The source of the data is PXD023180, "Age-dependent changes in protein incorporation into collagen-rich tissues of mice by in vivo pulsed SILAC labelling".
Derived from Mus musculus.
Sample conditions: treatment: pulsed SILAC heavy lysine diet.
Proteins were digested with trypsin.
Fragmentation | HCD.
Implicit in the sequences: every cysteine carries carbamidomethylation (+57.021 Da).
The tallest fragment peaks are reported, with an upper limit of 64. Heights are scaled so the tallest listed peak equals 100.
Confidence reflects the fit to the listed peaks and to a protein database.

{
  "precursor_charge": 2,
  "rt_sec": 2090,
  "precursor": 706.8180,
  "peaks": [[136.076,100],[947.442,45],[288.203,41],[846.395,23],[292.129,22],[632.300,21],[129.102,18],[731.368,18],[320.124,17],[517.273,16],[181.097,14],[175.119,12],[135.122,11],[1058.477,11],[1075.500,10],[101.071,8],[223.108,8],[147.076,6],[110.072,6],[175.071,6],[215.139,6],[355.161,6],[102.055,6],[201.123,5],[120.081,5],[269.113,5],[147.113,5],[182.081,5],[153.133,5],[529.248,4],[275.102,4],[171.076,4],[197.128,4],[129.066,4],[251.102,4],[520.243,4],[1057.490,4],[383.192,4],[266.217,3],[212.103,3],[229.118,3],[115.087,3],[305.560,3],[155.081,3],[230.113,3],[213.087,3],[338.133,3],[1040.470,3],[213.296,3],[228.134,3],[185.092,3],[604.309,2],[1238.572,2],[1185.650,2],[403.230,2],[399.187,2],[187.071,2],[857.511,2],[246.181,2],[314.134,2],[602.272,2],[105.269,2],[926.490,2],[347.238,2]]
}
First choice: SSYQTDVDNDLR, confident
Modifications: none
Calculated monoisotopic mass: 1411.6216 Da
Explained intensity: 71%
Bonds covered: 10 of 11
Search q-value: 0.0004
Organism: Mus musculus
Residues the ladder does not order: none
Peak annotations:
175.12,y1
288.20,y2
403.23,y3
517.27,y4
632.30,y5
731.37,y6
846.40,y7
947.44,y8
1075.50,y9
1238.57,y10
175.07,b2
338.13,b3
1057.49,y9-H2O
1058.48,y9-NH3
529.25,y9-H2O 2+
320.12,b3-H2O
147.08,a2
201.12,int DL-CO
212.10,int QT-H2O
223.11,int SY-CO
229.12,int DL
230.11,int QT
251.10,int SY
292.13,int YQ
101.07,imm. Q
136.08,imm. Y